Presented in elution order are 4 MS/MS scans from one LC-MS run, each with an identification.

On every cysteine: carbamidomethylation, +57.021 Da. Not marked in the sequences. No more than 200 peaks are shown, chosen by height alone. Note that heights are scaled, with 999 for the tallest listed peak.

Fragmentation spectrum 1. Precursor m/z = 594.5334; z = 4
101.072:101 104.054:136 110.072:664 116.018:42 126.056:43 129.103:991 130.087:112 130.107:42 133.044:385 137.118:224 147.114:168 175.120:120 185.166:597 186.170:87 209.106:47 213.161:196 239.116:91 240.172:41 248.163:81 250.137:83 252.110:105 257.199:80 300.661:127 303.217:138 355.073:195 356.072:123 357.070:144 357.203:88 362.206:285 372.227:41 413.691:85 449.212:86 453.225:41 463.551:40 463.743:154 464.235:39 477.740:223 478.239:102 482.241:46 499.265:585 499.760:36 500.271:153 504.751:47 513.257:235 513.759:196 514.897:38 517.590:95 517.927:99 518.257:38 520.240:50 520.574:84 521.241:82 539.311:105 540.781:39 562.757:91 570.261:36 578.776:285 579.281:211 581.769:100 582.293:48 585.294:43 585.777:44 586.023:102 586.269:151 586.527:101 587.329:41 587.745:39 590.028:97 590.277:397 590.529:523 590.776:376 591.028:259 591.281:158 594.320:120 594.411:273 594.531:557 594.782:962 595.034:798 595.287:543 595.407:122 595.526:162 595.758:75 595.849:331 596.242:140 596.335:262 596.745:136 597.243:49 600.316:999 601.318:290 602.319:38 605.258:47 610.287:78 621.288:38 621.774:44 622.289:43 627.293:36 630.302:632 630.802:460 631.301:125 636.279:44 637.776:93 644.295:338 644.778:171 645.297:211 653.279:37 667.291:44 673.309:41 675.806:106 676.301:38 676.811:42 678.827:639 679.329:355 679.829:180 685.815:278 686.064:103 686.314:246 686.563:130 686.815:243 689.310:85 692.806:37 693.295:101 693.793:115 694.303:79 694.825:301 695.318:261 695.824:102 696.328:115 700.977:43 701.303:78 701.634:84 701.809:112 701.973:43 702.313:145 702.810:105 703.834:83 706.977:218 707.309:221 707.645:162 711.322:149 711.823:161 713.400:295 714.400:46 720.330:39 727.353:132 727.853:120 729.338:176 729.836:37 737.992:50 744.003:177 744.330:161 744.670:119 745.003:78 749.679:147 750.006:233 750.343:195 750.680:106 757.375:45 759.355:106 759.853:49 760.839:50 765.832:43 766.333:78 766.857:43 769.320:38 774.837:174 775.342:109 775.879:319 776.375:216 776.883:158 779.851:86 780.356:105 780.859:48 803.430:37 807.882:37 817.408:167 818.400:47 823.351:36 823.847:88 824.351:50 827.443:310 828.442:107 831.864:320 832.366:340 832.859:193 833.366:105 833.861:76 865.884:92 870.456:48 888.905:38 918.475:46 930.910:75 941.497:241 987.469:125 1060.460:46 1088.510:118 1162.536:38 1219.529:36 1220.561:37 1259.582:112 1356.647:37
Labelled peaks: y5 = 600.32 | b2^2+ = 129.10 | parent^4+ isotope = 594.78 | parent^4+ 2nd isotope = 595.03 | imm(H) = 110.07 | y4 = 499.27 | parent^4+ = 594.53 | parent^4+ 3rd isotope = 595.29 | parent-17^4+ isotope = 590.53 | parent-17^4+ = 590.28 | imm(C(cam)) = 133.04 | parent-17^4+ 2nd isotope = 590.78 | b15^2+ isotope = 832.37 | b12^2+ = 644.30 | b15^2+ = 831.86 | y7 = 827.44 | b13^2+ = 694.83 | y6 = 713.40 | y5 isotope = 601.32 | b11^2+ = 578.78 | y3 = 362.21 | b13-18^2+ = 685.82 | parent-17^4+ 3rd isotope = 591.03 | b13-18^2+ isotope = 686.31 | b13-18^2+ 2nd isotope = 686.82 | b10^2+ = 513.26 | y20^3+ isotope = 750.01 | b9^2+ = 477.74 | y19^3+ isotope = 707.31 | y19^3+ = 706.98 | b11^2+ isotope = 579.28 | b10^2+ isotope = 513.76 | y20^3+ 2nd isotope = 750.34 | b7-17 = 729.34 | b14^2+ = 774.84 | y1 = 147.11 | b8 = 817.41 | y19^3+ 2nd isotope = 707.65 | y12^2+ isotope = 711.82 | y4 isotope = 500.27 | y12^2+ = 711.32 | y20^3+ = 749.68 | y12-18^2+ = 702.31 | imm(M) = 104.05 | y5^2+ = 300.66 | y8 = 987.47 | y1-17 = 130.09 | b14^2+ isotope = 775.34 | y7 isotope = 828.44 | y20^3+ 3rd isotope = 750.68 | y11^2+ = 675.81 | y12-18^2+ isotope = 702.81 | y13^2+ isotope = 780.36 | int(HN) = 252.11 | b9^2+ isotope = 478.24 | parent-18^4+ = 590.03 | int(TH) = 239.12 | y6^2+ = 357.20 | y13^2+ = 779.85 | y13^3+ isotope = 520.57 | y4^2+ = 250.14 | y2 = 248.16 | b2 = 257.20 | y10^2+ = 610.29 | b14-17^2+ = 766.33 | y13^3+ = 520.24 | y13^2+ 2nd isotope = 780.86 | int(AH) = 209.11 | b10-17^2+ = 504.75 | y6 isotope = 714.40 | y4-17 = 482.24 | y11-17^2+ = 667.29 | b14-18^2+ = 765.83 | b3 = 372.23 | b2-17 = 240.17 | b13^3+ = 463.55 | y5 2nd isotope = 602.32 | y11^2+ isotope = 676.30 | b11-17^2+ = 570.26 | b15-17^2+ = 823.35
Proposed sequence: KKDGSETAHAMMTCNLTHNTK
How sure: very high, 99%
PTMs: only the fixed ones
Mass error: +9.1 ppm
Cleavages seen: 16 of 20
Neutral mass: 2374.104 Da

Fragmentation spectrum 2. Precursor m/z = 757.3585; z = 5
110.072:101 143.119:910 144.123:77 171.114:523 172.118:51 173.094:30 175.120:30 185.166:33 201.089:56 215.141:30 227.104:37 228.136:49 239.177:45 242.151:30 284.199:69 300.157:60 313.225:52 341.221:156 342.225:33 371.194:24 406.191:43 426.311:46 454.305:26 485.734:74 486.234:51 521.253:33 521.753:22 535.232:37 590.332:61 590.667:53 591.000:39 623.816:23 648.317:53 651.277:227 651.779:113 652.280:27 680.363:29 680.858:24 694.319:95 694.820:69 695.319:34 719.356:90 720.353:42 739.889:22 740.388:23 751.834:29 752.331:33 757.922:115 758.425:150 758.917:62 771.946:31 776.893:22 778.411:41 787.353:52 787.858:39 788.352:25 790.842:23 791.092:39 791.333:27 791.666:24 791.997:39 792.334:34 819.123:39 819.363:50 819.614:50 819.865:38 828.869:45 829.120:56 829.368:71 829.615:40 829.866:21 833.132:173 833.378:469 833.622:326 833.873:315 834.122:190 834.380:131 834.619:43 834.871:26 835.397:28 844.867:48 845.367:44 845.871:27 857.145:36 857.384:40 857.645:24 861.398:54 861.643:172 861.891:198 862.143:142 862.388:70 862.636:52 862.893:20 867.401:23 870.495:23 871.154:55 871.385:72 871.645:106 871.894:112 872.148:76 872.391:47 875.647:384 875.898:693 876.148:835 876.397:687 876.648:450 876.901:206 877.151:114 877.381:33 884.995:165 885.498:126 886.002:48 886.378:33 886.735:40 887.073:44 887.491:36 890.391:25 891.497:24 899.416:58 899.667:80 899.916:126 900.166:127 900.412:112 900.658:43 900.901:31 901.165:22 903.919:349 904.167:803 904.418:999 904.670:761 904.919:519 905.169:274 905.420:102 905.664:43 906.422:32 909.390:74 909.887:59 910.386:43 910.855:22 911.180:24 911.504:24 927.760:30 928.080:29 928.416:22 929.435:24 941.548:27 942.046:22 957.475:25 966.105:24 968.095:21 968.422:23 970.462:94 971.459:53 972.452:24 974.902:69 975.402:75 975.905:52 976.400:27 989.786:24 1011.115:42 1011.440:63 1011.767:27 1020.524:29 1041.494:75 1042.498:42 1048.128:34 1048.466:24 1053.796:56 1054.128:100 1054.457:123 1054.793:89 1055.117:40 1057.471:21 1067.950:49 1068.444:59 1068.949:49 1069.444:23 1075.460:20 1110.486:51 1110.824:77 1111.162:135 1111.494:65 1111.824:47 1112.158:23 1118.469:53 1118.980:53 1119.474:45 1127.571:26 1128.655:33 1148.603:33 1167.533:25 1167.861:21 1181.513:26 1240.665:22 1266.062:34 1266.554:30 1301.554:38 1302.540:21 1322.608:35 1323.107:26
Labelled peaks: a2 = 143.12 | b2 = 171.11 | b4 = 341.22 | y28^3+ 2nd isotope = 1111.16 | y26^3+ 2nd isotope = 1054.46 | imm(H) = 110.07 | y26^3+ isotope = 1054.13 | y12^2+ = 694.32 | y8 = 970.46 | y6 = 719.36 | y26^3+ 3rd isotope = 1054.79 | y28^3+ isotope = 1110.82 | a2 isotope = 144.12 | y17^2+ isotope = 975.40 | y9 = 1041.49 | y16^2+ = 909.39 | y8^2+ = 485.73 | y12^2+ isotope = 694.82 | y17^2+ = 974.90 | b3 = 284.20 | y28^3+ 3rd isotope = 1111.49 | int(GIE) = 300.16 | y18^2+ isotope = 1068.44 | y16^2+ isotope = 909.89 | y26^3+ = 1053.80 | y19^2+ isotope = 1118.98 | y8 isotope = 971.46 | y5 = 648.32 | y19^2+ = 1118.47 | y14^2+ = 787.35 | a4 = 313.23 | y17^2+ 2nd isotope = 975.91 | y28^3+ = 1110.49 | y8^2+ isotope = 486.23 | b2 isotope = 172.12 | y18^2+ 2nd isotope = 1068.95 | y18^2+ = 1067.95 | int(GIG) = 228.14 | y15^2+ = 844.87 | a5 = 426.31 | y19^2+ 2nd isotope = 1119.47 | y15^2+ isotope = 845.37 | y3 = 406.19 | y16^2+ 2nd isotope = 910.39 | y6 isotope = 720.35 | y9 isotope = 1042.50 | y14^2+ isotope = 787.86 | y4 = 535.23 | y12^2+ 2nd isotope = 695.32 | y9^2+ = 521.25 | b4 isotope = 342.23 | y13^2+ isotope = 752.33 | y1 = 175.12 | y13^2+ = 751.83 | y17^2+ 3rd isotope = 976.40 | y15^2+ 2nd isotope = 845.87 | b5 = 454.31 | y18^2+ 3rd isotope = 1069.44 | y9^2+ isotope = 521.75
Proposed sequence: AVIGIGIEEEDRKHTWMEDADSCVAHNALECAR
How sure: very high, 99%
PTMs: only the fixed ones
Mass error: +8.3 ppm
Cleavages seen: 20 of 32
Neutral mass: 3781.756 Da

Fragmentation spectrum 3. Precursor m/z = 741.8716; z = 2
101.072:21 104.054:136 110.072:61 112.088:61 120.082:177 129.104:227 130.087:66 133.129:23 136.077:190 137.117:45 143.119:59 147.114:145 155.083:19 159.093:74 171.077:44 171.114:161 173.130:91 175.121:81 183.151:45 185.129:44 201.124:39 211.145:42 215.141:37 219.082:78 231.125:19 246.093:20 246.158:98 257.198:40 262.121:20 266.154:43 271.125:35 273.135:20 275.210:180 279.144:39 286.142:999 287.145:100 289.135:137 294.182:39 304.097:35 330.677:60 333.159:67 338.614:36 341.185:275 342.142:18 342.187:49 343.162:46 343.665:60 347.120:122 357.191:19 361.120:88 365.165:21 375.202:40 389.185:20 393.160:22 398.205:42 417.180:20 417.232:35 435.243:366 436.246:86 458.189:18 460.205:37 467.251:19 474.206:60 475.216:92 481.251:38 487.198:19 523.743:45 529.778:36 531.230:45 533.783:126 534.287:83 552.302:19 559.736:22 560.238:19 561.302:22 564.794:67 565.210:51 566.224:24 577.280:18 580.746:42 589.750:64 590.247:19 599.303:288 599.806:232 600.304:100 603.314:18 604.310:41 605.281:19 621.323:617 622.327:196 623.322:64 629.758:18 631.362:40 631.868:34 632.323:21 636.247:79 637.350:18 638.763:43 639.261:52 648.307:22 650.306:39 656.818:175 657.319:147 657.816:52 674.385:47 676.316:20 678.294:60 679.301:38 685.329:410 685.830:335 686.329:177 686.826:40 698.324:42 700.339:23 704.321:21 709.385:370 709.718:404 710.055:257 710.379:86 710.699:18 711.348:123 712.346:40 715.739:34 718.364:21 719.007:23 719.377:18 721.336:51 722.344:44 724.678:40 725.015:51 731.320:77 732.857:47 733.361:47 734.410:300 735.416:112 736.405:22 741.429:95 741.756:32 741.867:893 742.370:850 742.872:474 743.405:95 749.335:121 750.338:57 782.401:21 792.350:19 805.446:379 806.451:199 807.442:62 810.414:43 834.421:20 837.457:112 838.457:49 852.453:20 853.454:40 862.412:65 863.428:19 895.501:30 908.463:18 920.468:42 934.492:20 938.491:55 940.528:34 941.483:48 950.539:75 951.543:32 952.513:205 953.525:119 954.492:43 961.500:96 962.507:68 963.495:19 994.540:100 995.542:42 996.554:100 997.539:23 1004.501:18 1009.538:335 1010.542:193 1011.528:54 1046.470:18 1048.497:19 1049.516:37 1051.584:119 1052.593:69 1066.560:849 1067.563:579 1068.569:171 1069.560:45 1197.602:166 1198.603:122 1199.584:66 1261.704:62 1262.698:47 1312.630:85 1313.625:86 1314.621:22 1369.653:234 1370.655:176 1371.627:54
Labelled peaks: b3 = 286.14 | parent^2+ = 741.87 | parent^2+ isotope = 742.37 | y9 = 1066.56 | y4 = 621.32 | y9 isotope = 1067.56 | parent^2+ 2nd isotope = 742.87 | y12^2+ = 685.33 | y6 = 805.45 | y3 = 435.24 | y12^2+ isotope = 685.83 | y8 = 1009.54 | y5 = 734.41 | y10^2+ = 599.30 | y12 = 1369.65 | y10^2+ isotope = 599.81 | y1-18 = 129.10 | y7 = 952.51 | y6 isotope = 806.45 | y4 isotope = 622.33 | y8 isotope = 1010.54 | y2 = 275.21 | imm(F) = 120.08 | y12^2+ 2nd isotope = 686.33 | y12 isotope = 1370.66 | y11^2+ = 656.82 | y9 2nd isotope = 1068.57 | y10 = 1197.60 | b2 = 171.11 | y11^2+ isotope = 657.32 | y1 = 147.11 | int(CK) = 289.14 | imm(M) = 104.05 | y9^2+ = 533.78 | int(WC) = 347.12 | y10 isotope = 1198.60 | b8 = 749.34 | y5 isotope = 735.42 | y10^2+ 2nd isotope = 600.30 | b3 isotope = 287.15 | int(WCK) = 475.22 | int(GDMG) = 361.12 | y11 isotope = 1313.63 | y3 isotope = 436.25 | y11 = 1312.63 | y9^2+ isotope = 534.29 | b8-18 = 731.32 | imm(W) = 159.09 | int(GGFA) = 333.16 | y1-17 = 130.09 | b9 = 862.41 | b7 = 678.29 | b5 = 474.21 | a2 = 143.12 | b8 isotope = 750.34 | y11^2+ 2nd isotope = 657.82 | a8 = 721.34 | b6 = 531.23 | a8 isotope = 722.34 | int(AI) = 185.13 | y2-18 = 257.20 | y12^2+ 3rd isotope = 686.83 | a7 = 650.31 | b7 isotope = 679.30 | int(IWC) = 460.21 | y3-18 = 417.23 | int(GDM) = 304.10 | y11 2nd isotope = 1314.62 | y11-17^2+ = 648.31 | int(MGGF) = 393.16 | b4 = 417.18 | a9 = 834.42 | int(MGG) = 246.09 | int(GGF) = 262.12 | b10 = 1048.50 | y4-18 = 603.31
Proposed sequence: IGDMGGFAIWCKK
How sure: very high, 99%
PTMs: only the fixed ones
Mass error: +8.6 ppm
Cleavages seen: 12 of 12
Neutral mass: 1481.729 Da

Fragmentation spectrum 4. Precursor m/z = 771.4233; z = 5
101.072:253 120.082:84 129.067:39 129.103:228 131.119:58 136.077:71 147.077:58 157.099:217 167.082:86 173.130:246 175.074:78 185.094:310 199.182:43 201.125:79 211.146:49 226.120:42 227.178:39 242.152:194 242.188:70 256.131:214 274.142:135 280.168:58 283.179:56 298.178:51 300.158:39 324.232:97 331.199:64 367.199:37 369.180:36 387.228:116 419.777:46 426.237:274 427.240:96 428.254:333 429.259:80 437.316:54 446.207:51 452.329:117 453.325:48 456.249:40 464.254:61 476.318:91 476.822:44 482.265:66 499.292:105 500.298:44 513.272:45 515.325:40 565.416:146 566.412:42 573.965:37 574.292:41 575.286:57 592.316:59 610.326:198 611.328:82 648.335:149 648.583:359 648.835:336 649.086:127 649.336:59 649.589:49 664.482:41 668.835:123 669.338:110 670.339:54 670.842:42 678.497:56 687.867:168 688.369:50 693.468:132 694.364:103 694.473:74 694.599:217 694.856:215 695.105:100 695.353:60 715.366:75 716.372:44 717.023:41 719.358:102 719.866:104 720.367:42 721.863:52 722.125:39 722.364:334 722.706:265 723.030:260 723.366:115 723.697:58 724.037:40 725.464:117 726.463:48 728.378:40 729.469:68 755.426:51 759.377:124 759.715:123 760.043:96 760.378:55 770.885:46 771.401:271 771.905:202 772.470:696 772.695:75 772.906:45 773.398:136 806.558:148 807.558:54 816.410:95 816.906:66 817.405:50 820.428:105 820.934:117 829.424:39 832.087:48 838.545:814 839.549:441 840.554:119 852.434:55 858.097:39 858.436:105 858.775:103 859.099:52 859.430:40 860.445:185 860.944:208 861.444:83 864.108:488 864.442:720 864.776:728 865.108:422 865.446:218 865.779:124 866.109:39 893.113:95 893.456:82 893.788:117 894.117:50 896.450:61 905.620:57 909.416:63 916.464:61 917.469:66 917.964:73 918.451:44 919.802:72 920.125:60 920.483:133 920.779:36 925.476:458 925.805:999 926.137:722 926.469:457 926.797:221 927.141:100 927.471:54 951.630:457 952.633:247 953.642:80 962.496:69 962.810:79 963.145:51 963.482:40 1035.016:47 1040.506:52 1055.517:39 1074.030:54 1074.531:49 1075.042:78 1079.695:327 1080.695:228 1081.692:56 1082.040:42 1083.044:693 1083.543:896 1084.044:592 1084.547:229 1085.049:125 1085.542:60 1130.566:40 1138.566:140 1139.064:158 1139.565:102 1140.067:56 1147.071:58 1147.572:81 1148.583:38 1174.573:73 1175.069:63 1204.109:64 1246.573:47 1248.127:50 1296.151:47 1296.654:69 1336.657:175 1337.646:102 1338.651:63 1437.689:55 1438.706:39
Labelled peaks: y27^3+ isotope = 925.81 | y21^2+ isotope = 1083.54 | b8 = 838.55 | y25^3+ 2nd isotope = 864.78 | y27^3+ 2nd isotope = 926.14 | y25^3+ isotope = 864.44 | y21^2+ = 1083.04 | y21^2+ 2nd isotope = 1084.04 | y25^3+ = 864.11 | y27^3+ = 925.48 | y27^3+ 3rd isotope = 926.47 | b9 = 951.63 | b8 isotope = 839.55 | y25^3+ 3rd isotope = 865.11 | y21^3+ = 722.36 | y4 = 428.25 | b10 = 1079.70 | int(PS) = 185.09 | int(IQPS) = 426.24 | imm(Q) = 101.07 | b9 isotope = 952.63 | int(SL-28) = 173.13 | y21^2+ 3rd isotope = 1084.55 | y1-18 = 129.10 | b10 isotope = 1080.70 | y3-18^2+ = 157.10 | b3-18 = 256.13 | y17^2+ isotope = 860.94 | y6-18 = 610.33 | int(IQ) = 242.15 | y17^2+ = 860.45 | y13 = 1336.66 | y22-17^2+ isotope = 1139.06 | y22-17^2+ = 1138.57 | b3 = 274.14 | y13^2+ = 668.84 | b8 2nd isotope = 840.55 | int(LKPL) = 452.33 | b7 = 725.46 | y26^3+ 2nd isotope = 893.79 | b4 = 387.23 | y13^2+ isotope = 669.34 | y5 = 499.29 | y14^2+ isotope = 719.87 | y14^2+ = 719.36 | y22-17^2+ 2nd isotope = 1139.57 | int(PLL) = 324.23 | int(IQPS) isotope = 427.24 | y26^3+ = 893.11 | b9^2+ = 476.32 | int(PS-18) = 167.08 | imm(F) = 120.08 | y17^2+ 2nd isotope = 861.44 | y6-18 isotope = 611.33 | y26^3+ isotope = 893.46 | y22^2+ isotope = 1147.57 | b9 2nd isotope = 953.64 | y4 isotope = 429.26 | int(SL) = 201.13 | b2 = 175.07 | y21-18^2+ 2nd isotope = 1075.04 | y7 = 715.37 | y18^2+ isotope = 917.96 | int(LK) = 242.19 | y18^2+ = 917.47 | y5-17 = 482.27 | y3 = 331.20 | y22^2+ = 1147.07 | a2 = 147.08 | y22-17^2+ 3rd isotope = 1140.07 | int(PGK) = 283.18 | b10 2nd isotope = 1081.69 | y14 = 1437.69 | y8 = 852.43 | y21-18^2+ = 1074.03 | int(PLLI) = 437.32 | y10 = 1040.51 | int(PSFN) = 446.21 | b6-17^2+ = 298.18 | y26^3+ 3rd isotope = 894.12 | int(PL) = 211.15 | y21-18^2+ isotope = 1074.53 | b7 isotope = 726.46 | b8^2+ = 419.78 | b9^2+ isotope = 476.82 | y5 isotope = 500.30 | y7 isotope = 716.37 | int(LL-28) = 199.18 | int(QP) = 226.12 | y14^2+ 2nd isotope = 720.37 | b5 = 515.33 | int(LL) = 227.18 | y17^3+ = 573.97 | int(PSPS) = 369.18
Proposed sequence: SSVLKPLLIQPSPSLQPSFNPGKTPAQSTHSEAPPSK
How sure: very high, 99%
PTMs: none
Mass error: +9.8 ppm
Cleavages seen: 22 of 36
Neutral mass: 3852.080 Da

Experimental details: The origin of the sample is Homo sapiens. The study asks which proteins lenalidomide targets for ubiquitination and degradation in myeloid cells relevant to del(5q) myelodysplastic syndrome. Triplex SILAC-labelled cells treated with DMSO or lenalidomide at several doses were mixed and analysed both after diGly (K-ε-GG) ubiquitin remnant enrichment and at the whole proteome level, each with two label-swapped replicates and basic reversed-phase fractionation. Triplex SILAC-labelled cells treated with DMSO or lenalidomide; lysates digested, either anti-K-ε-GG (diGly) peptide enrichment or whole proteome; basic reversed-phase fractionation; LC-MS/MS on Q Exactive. Experimental condition: extract: whole proteome; method: triplex SILAC (light/medium/heavy), basic reversed-phase fractionation, Q Exactive; silac mix: light lenalidomide 1 uM, medium lenalidomide 10 uM, heavy DMSO; fraction: 01. Cleavage enzyme: trypsin. Fragmented by HCD.